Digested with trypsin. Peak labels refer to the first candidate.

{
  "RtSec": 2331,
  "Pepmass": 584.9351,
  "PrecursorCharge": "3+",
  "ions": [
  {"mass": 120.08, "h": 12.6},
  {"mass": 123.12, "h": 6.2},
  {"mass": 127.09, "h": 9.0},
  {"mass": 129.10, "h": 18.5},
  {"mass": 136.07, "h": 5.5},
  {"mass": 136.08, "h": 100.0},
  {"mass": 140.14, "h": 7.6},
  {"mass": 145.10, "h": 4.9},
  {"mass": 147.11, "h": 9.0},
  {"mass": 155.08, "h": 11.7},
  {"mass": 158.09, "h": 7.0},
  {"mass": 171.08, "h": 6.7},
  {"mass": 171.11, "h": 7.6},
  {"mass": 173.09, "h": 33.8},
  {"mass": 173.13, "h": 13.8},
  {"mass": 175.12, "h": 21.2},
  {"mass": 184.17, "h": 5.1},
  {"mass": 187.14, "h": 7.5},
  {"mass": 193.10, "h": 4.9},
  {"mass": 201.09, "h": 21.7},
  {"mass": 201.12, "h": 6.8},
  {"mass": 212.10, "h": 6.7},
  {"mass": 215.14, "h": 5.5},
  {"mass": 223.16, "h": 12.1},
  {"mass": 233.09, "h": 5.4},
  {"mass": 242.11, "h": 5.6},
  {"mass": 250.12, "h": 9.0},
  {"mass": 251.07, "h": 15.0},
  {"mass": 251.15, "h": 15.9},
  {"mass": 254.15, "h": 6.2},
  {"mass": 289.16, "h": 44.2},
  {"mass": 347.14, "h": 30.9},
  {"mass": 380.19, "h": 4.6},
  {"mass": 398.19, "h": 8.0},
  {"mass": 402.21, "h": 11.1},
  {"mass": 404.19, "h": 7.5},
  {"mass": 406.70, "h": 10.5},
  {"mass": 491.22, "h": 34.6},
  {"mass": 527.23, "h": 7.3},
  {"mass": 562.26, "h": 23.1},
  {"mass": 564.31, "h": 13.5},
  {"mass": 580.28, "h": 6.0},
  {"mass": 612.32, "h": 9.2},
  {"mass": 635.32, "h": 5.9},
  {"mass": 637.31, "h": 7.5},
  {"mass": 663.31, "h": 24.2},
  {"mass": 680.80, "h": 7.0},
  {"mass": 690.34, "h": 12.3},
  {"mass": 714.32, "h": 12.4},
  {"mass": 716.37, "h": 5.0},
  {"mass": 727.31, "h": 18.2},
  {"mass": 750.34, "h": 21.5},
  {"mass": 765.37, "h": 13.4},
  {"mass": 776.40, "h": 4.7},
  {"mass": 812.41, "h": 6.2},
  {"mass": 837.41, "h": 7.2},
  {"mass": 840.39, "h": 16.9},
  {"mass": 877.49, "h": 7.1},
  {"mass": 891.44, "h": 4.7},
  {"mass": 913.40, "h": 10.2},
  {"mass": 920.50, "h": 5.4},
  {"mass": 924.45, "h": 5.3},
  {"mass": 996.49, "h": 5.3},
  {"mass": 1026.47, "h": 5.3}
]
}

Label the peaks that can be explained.
175.12: y1, 289.16: y3, 404.19: y4, 491.22: y5, 562.26: y6, 663.31: y7, 750.34: y8, 913.40: y9, 201.09: b2, 580.28: b5, 727.31: b6, 840.39: b7, 158.09: y1-NH3, 173.09: a2, 223.16: int. IH-CO, 251.15: int. IH, 380.19: int. EIH, 398.19: int. IHM[+15.9949], 527.23: int. EIHM[+15.9949], 136.08: immonium Y

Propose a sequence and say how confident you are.
AEEIHM[+15.9949]IYSTASDGGR - firm, 99%

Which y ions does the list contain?
y1, y3, y4, y5, y6, y7, y8 and y9.

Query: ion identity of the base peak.
The annotation at m/z 136.08 is immonium Y, which stands for the immonium ion of tyrosine.